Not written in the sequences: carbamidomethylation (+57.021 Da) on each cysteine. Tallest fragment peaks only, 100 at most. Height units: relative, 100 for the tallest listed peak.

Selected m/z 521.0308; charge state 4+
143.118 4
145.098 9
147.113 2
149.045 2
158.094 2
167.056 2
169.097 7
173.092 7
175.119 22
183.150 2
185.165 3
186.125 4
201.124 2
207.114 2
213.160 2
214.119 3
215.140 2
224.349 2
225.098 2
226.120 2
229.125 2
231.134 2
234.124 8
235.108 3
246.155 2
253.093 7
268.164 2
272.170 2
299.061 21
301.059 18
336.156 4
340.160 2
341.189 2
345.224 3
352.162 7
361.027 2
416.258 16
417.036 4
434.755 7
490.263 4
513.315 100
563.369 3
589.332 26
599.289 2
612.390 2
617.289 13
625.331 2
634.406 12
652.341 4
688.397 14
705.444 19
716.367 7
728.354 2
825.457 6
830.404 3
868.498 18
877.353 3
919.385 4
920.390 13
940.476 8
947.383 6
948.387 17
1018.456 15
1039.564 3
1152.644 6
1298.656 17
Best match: TGDKGSAVNVLVDHVVSIDR
Confidence: almost certain
Mods: none
Monoisotopic mass: 2080.0913 Da
Explained intensity: 24%
Cleavages seen: 11 of 19
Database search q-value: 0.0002
Protein match: Clathrin heavy chain (BJF96_g10103, A0A2J8E1J3)
Position in protein: 1082-1101
Taxon: Verticillium dahliae
Order taken from the database: T1-A7, S17-D19
Labelled peaks: 158.09 [y1-NH3+] | 175.12 [y1+] | 352.16 [int VDH] | 490.26 [y4+] | 589.33 [y5+] | 599.29 [b7-H2O+] | 617.29 [b7+] | 688.40 [y6+] | 716.37 [b8+] | 825.46 [y7+] | 830.40 [b9+] | 940.48 [y8+] | 1039.56 [y9+] | 1152.64 [y10+]

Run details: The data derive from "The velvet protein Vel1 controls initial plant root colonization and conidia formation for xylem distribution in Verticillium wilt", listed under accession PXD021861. Species of origin: Verticillium dahliae JR2. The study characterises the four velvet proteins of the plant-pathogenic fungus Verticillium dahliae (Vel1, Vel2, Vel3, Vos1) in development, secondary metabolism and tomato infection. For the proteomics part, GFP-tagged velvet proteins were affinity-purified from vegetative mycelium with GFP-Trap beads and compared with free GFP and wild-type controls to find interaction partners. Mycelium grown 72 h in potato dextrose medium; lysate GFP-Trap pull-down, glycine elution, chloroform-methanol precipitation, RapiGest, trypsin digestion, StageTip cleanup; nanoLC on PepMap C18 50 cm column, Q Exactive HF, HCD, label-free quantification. Cleaved with trypsin. Mass spectrometer used: Q Exactive HF. The software merged each recognised isotope cluster into one peak at charge 1.